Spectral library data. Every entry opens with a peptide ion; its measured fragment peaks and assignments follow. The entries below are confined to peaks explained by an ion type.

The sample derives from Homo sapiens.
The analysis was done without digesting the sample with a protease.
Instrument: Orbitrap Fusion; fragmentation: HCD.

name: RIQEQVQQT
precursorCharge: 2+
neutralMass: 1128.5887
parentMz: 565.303
ProductMz intensity annotation
   84.045        33 imm(E-18)
   86.097         2  imm(L/I)
  101.072        26    imm(Q)
  102.056         5     y1-18
  112.087         2 imm(R-17)
  120.066        13        y1
  228.136         6   int(QV)
  230.116        27     y2-18
  231.100        23     y2-17
  240.100         9 int(QE-18)
  242.200         3        a2
  248.126        27        y2
  253.169         2     b2-17
  257.127         7   int(QQ)
  258.111         3   int(QE)
  264.152         2      b4^2
  270.195         6        b2
  328.183         8      b5^2
  356.196         3  int(QVQ)
  358.175         8     y3-18
  359.160         6     y3-17
  370.259         3        a3
  376.187        10        y3
  377.718         9      b6^2
  381.227         3     b3-17
  386.172         2  int(QEQ)
  398.255        19        b3
  441.748        14      b7^2
  458.231         2     y4-17
  475.255         4        y4
  497.265         5   b8-17^2
  499.304        11        a4
  505.778        41      b8^2
  510.272         6     b4-17
  527.299        32        b4
  556.302        74    p-18^2
  627.364        14        a5
  638.332         5     b5-17
  655.359        76        b5
  726.433        48        a6
  736.412         3     b6-18
  737.401         5     b6-17
  754.428        79        b6
  854.493        21        a7
  865.463         4     b7-17
  882.488       100        b7
 1010.548         7        b8
//
Confidence: near certain, 99%

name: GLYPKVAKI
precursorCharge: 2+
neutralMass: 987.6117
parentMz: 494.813
ProductMz intensity annotation
   84.081        14 imm(K-17)
   86.096        29  imm(L/I)
  132.102         6        y1
  136.076       100    imm(Y)
  143.118        32        a2
  171.113        10        b2
  200.139         5   int(AK)
  226.155        19   int(PK)
  233.128         2 int(YP-28)
  243.170         1     y2-17
  260.197         6        y2
  261.123         2   int(YP)
  299.208         3  int(KVA)
  325.223        12  int(PKV)
  328.229         6      y6^2
  331.234         4        y3
  334.176         5        b3
  389.218         3  int(YPK)
  396.261        11 int(PKVA)
  409.760        11      y7^2
  427.303         2 int(KVAK)
  429.266         1      b8^2
  430.302         4        y4
  485.809         2    p-18^2
  486.304         2    p-17^2
  488.286         4 int(YPKV)
  524.356        15 int(PKVAK)
  558.397         4        y5
  559.324         5        b5
  638.429         1     y6-17
  655.450        34        y6
  658.391         3        b6
  729.428         4        b7
  818.512         9        y7
  857.523         3        b8
//
Confidence: near certain, 98%

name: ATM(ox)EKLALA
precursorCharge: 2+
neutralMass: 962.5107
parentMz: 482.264
ProductMz intensity annotation
   84.044         5 imm(E-18)
   84.081        20 imm(K-17)
   86.096       100  imm(L/I)
   90.055        24        y1
  145.097        22        a2
  155.081         8     b2-18
  173.092        21        b2
  185.129         8     y2-18
  203.139        25        y2
  240.135         6 int(EK-18)
  249.090         5 int(TM(ox))
  258.145         4   int(EK)
  259.075         5 int(M(ox)E-18)
  274.177         2        y3
  277.085         7 int(M(ox)E)
  302.117         4     b3-18
  320.127         5        b3
  381.198         3      b7^2
  396.221        17      y7^2
  405.181         4 int(M(ox)EK)
  426.309         4 int(KLAL)
  428.732         4   b8-18^2
  437.739        38      b8^2
  446.745        11      y8^2
  449.172         8        b4
  450.261         4    p-64^2
  473.257        28    p-18^2
  515.356         5        y5
  518.266         6 int(M(ox)EKL)
  577.268         5        b5
  626.350         5     b6-64
  644.400        11        y6
  672.340         7     b6-18
  690.349        18        b6
  697.389         8     b7-64
  733.395         4        a7
  743.374         5     b7-18
  761.387        55        b7
  791.434        19        y7
  874.473        16        b8
//
Confidence: near certain, 99%